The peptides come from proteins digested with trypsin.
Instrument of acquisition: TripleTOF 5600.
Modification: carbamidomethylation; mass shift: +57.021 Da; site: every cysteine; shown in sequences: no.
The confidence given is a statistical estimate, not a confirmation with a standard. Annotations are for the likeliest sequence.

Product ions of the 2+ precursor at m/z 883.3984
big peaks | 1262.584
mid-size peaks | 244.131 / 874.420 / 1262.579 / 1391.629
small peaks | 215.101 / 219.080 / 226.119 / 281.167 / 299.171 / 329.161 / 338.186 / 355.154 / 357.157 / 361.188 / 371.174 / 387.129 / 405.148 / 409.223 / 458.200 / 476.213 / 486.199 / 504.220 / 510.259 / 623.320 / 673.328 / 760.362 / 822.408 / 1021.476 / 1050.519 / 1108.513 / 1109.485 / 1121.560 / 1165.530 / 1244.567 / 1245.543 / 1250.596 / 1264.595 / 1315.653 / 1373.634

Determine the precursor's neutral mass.
The neutral mass is 1764.782 Da, from (m/z − 1.00728) × 2.

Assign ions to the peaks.
338.19 y2 +YR; 409.22 y3 +A; 510.26 y4 +T; 673.33 y5 +Y; 760.36 y6 +S; 874.42 y7 +N; 1021.48 y8 +F; 1108.51 y9 +S; 1165.53 y10 +G; 1262.58 y11 +P; 1391.63 y12 +E; 244.13 b3 +GVS; 504.22 b5 +ME; 1244.57 y11-H2O; 1245.54 y11-NH3; 1373.63 y12-H2O; 226.12 b3-H2O; 357.16 b4-H2O; 486.20 b5-H2O

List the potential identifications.
GVSMEPGSFNSYTAYR
Estimated confidence: high, 99%